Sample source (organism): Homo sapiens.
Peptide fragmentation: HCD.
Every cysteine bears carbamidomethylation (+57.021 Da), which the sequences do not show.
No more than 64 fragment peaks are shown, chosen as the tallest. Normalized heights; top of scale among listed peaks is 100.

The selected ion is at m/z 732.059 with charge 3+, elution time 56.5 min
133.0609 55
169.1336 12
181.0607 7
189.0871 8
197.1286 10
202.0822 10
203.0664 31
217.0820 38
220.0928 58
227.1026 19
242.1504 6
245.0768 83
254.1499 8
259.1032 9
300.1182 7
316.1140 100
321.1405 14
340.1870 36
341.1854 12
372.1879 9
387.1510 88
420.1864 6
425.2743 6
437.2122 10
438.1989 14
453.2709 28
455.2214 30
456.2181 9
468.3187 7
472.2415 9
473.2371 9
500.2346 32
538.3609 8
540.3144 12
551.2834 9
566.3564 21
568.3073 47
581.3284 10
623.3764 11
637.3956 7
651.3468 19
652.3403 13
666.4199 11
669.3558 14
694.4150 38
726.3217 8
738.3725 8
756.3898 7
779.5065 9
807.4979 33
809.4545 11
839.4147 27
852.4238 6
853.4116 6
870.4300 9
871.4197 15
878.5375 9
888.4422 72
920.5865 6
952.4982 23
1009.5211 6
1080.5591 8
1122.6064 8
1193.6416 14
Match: DEAALPELLLGALPVGSNLTSN
Confidence: 99%
PTMs: none
Chemical formula: C96H160N24O34
Bonds covered: 12 of 21
Order not fixed by the main ion series: D1-E2, P6-L8, L10-G11, P14-L19
Fragment assignments:
133.0609 → y1
220.0928 → y2
321.1405 → y3
888.4422 → y9
245.0768 → b2
316.1140 → b3
387.1510 → b4
500.2346 → b5
839.4147 → b8
952.4982 → b9
1122.6064 → b11
1193.6416 → b12
202.0822 → y2-H2O
203.0664 → y2-NH3
870.4300 → y9-H2O
871.4197 → y9-NH3
217.0820 → a2
472.2415 → a5
169.1336 → internal PV-CO
189.0871 → internal TS
197.1286 → internal PV
227.1026 → internal PE
242.1504 → internal LGA
254.1499 → internal PVG
259.1032 → internal GSN
340.1870 → internal LPE
372.1879 → internal GSNL
453.2709 → internal LPEL
455.2214 → internal PVGSN
566.3564 → internal PELLL
568.3073 → internal PVGSNL
623.3764 → internal PELLLG